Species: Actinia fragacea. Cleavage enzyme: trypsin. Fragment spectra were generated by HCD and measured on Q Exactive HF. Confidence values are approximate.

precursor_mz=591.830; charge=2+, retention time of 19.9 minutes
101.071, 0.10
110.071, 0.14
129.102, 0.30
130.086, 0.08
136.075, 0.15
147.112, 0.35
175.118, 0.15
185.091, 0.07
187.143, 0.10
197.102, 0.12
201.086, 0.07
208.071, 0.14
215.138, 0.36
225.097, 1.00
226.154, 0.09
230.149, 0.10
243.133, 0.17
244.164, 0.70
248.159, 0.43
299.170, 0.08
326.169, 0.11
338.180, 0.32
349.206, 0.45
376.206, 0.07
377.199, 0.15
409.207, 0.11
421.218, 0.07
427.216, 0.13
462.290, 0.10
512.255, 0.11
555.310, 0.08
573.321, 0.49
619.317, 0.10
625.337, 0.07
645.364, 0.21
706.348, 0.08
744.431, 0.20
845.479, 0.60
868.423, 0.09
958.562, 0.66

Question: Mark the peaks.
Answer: b2 = 225.097 | y9 = 958.562 | y8 = 845.479 | internal-LT = 215.138 | b3 = 338.180 | y6 = 645.364 | y7 = 744.431 | y1 = 175.118 | b7 2+ = 377.199 | immonium H = 110.071 | a2 = 197.102 | immonium Q = 101.071 | internal-LT-CO = 187.143 | b4-H2O = 421.218

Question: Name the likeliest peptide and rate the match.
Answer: SHLTVSQIAAR, near certain